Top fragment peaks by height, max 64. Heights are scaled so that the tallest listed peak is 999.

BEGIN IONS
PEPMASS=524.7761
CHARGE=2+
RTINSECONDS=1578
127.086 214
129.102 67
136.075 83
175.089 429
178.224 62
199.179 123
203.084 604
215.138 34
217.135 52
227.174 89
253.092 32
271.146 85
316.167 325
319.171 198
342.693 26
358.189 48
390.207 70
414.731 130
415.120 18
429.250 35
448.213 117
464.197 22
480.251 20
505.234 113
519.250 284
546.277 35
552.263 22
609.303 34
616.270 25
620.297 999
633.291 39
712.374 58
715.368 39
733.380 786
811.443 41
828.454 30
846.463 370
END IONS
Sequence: AMILTAEGSR (99%)
Precursor error: -0.6 ppm
Explained intensity: 81%
Bond coverage: 6 of 9
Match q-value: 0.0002
Species: Mycolicibacterium smegmatis
Precursor neutral mass: 1047.538 Da
Order not shown by the fragments: A1-M2, G8-R10
Fragment ions:
y3+: 319.171
y4+: 448.213
y5+: 519.250
y6+: 620.297
y7+: 733.380
y8+: 846.463
b2+: 203.084
b3+: 316.167
b4+: 429.250
y7-H2O+: 715.368
y7-H2O++: 358.189
y8-H2O+: 828.454
y8-H2O++: 414.731
y9-H2O++: 480.251
a2+: 175.089
int. IL-CO: 199.179
int. LT: 215.138
int. IL: 227.174

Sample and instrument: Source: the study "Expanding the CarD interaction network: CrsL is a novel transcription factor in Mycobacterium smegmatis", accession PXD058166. The sample under study is from Mycolicibacterium smegmatis. Conditions of this sample: material: cells; genotype: CarD-FLAG; treatment: anhydrotetracycline induction; dose: 1 ng/mL anhydrotetracycline; time: stationary phase (24 h); medium: Middlebrook 7H9 with 0.2% glycerol and 0.05% Tween 80; extract: anti-FLAG immunoprecipitation eluate. The proteins had been digested by trypsin. Instrument: Orbitrap Fusion Lumos; fragmentation: HCD.